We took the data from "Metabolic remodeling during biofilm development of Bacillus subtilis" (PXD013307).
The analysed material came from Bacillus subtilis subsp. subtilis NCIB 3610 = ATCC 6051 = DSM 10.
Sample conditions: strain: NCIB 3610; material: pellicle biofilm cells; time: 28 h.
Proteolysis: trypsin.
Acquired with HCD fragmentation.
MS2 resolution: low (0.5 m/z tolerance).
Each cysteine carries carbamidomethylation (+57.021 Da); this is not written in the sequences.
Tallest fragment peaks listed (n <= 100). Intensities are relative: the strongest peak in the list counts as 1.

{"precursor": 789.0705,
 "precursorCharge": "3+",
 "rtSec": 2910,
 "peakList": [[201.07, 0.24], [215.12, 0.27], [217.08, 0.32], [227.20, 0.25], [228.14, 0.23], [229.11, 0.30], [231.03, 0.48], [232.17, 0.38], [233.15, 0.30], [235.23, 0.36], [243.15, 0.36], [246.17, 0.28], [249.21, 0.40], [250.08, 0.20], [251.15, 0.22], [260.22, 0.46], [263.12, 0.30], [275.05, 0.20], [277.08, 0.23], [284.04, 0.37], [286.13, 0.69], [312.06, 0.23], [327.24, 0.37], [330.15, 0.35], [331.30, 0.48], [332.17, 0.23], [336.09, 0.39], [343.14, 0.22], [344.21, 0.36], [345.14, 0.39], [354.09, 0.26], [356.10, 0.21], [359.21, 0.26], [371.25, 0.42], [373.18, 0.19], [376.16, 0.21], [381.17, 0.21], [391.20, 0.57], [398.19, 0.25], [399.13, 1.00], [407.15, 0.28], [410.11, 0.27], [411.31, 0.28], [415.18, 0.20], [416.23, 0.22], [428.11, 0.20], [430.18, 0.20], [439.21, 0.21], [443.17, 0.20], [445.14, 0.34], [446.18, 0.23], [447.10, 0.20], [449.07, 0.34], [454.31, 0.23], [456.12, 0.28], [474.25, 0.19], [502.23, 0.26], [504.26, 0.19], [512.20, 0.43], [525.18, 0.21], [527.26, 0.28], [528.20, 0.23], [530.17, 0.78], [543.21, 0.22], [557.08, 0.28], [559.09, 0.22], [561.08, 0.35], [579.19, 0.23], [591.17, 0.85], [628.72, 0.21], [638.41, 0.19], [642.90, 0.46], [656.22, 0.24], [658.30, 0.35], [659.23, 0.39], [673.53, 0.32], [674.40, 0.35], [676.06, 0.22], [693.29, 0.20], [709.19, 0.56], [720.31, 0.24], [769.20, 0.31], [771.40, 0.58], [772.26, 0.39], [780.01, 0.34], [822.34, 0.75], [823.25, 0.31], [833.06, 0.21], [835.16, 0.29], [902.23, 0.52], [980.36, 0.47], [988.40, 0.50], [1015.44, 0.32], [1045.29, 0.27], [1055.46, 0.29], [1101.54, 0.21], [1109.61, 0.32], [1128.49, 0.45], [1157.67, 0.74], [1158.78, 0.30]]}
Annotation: y2 = 246.17; b3 = 416.23; b10²⁺ = 579.19; y5 = 591.17; b11²⁺ = 628.72; b12²⁺ = 693.29; b6 = 709.19; y6 = 720.31; b7 = 822.34; b7 M+1 = 823.25; y8 = 980.36; y9 = 1109.61
Candidate: CVRPPVIYGDVEFIEPM[Oxidation]TVK
Confidence: near certain
Alternative assignments: none in contention
Modifications: oxidation on M17; Matched intensity: 14%; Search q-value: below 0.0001; Source protein: 5-methyltetrahydropteroyltriglutamate--homocysteine methyltransferase (metE, P80877); Species: Bacillus subtilis; Order not fixed by the main ion series: C1-R3, P4-V6, Y8-D10, F13-I14, P16-T18, V19-K20